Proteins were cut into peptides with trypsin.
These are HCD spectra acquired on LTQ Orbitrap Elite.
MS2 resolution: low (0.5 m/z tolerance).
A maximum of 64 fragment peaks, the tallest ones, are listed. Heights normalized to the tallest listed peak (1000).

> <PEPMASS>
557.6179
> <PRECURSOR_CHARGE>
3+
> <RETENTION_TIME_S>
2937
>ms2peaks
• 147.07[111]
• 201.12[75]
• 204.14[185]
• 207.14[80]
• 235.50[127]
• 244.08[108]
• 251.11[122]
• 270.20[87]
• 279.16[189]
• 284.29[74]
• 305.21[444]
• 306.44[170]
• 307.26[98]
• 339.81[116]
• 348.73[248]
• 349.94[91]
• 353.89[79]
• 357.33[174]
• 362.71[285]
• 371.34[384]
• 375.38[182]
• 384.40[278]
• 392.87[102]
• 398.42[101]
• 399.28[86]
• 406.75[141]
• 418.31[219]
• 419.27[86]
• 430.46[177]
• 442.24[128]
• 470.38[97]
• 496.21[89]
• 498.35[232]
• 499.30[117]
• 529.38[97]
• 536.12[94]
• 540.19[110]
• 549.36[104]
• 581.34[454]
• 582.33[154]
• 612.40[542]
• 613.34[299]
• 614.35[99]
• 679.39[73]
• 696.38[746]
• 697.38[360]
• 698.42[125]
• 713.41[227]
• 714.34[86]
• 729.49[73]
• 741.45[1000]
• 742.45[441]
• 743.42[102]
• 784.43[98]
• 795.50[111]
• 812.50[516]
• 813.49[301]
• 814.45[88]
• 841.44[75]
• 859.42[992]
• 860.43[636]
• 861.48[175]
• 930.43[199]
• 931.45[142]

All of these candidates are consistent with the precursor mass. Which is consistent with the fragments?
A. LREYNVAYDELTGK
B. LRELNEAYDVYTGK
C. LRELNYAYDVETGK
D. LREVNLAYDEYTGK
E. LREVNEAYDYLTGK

Pick E, LREVNEAYDYLTGK. b and y ions with a match: 7 for A, 6 for B, 7 for C, 9 for D and 19 for E.

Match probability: 99%
Explained peaks: y1 at 147.07, y2 at 204.14, y3 at 305.21, y4 at 418.31, y5 at 581.34, y6 at 696.38, y6^2 at 348.73, y7 at 859.42, y7^2 at 430.46, y8 at 930.43, b2 at 270.20, b4 at 498.35, b5 at 612.40, b6 at 741.45, b7 at 812.50, b7^2 at 406.75, y6-NH3 at 679.39, y7-H2O at 841.44, a4 at 470.38, a6 at 713.41, a3 or b6^2 at 371.34, y4 M+1 at 419.27, y5 M+1 at 582.33, y6 M+1 at 697.38, b6 M+1 at 742.45, b7 M+1 at 813.49, y7 M+1 at 860.43, y8 M+1 at 931.45